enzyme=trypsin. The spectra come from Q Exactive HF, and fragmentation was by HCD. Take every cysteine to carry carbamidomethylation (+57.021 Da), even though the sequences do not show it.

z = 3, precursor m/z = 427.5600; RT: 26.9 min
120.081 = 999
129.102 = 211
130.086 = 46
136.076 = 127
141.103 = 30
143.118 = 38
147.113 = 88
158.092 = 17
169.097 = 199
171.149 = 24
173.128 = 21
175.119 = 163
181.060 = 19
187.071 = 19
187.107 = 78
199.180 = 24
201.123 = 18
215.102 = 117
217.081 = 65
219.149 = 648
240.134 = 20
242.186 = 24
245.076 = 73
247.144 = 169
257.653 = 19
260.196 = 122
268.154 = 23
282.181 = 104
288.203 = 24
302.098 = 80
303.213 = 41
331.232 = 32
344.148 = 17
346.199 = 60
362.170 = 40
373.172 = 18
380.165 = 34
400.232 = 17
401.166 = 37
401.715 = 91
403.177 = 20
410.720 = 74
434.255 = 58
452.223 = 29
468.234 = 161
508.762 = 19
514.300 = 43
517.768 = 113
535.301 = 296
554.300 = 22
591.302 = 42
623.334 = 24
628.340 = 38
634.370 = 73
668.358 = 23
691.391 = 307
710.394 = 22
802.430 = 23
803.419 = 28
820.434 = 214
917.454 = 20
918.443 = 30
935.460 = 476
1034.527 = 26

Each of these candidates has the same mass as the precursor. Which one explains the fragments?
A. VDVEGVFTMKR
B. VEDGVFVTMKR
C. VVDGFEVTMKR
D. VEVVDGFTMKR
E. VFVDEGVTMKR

(E)
In terms of matched b and y ions, the counts are 7 for A, 9 for B, 7 for C, 6 for D and 16 for E.

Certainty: 99%
Fragment assignments: 120.081 [imm(F)]; 158.092 [y1-NH3]; 173.128 [int(VT-CO)]; 175.119 [y1]; 187.071 [int(EG)]; 187.107 [int(VD-CO)]; 201.123 [int(VT)]; 215.102 [int(VD)]; 217.081 [int(DE-CO)]; 219.149 [a2]; 245.076 [int(DE)]; 247.144 [b2]; 268.154 [y4++]; 302.098 [int(DEG)]; 303.213 [y2]; 344.148 [int(VDE)]; 346.199 [y6++]; 362.170 [int(FVD)]; 401.166 [int(VDEG)]; 401.715 [y7-H2O++]; 410.720 [y7++]; 434.255 [y3]; 468.234 [y8++]; 508.762 [y9-H2O++]; 517.768 [y9++]; 535.301 [y4]; 591.302 [y10++]; 634.370 [y5]; 691.391 [y6]; 802.430 [y7-H2O]; 820.434 [y7]; 917.454 [y8-H2O]; 935.460 [y8]; 1034.527 [y9]